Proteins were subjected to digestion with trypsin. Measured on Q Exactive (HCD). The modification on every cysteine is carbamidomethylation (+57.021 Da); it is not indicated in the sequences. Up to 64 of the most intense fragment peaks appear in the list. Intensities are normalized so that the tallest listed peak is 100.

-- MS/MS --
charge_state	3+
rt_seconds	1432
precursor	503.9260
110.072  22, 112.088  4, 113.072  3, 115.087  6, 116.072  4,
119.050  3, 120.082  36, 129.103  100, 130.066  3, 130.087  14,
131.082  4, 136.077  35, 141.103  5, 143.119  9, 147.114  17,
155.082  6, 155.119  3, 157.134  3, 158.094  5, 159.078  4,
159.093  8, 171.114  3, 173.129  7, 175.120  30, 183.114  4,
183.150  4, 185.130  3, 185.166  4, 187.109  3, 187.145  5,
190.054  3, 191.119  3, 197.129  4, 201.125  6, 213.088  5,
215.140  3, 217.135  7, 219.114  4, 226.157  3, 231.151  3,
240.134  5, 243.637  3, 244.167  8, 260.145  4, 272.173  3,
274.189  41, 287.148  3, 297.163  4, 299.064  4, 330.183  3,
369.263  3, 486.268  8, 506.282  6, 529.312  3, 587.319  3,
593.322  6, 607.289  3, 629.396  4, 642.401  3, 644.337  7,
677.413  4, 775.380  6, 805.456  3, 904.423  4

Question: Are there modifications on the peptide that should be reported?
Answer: No reportable modification.

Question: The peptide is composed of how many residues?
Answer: Its length is 13 residues.

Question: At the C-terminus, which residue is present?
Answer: Arginine [R].

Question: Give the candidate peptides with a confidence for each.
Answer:
1. KFAMKEMGTPDVR, probability 99%

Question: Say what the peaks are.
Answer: {"y2": 274.19, "immonium F": 120.08, "y1": 175.12, "y4": 486.27, "y6": 644.34, "y7": 775.38, "y1-NH3": 158.09, "immonium R-NH3": 112.09, "y8": 904.42, "y5": 587.32, "y4 2+": 243.64, "b3-NH3": 330.18}

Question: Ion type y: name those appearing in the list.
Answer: y1, y2, y4, y5, y6, y7 and y8.

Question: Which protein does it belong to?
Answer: Large ribosomal subunit protein eL31 (Rpl31, P62900), residues 51 to 63.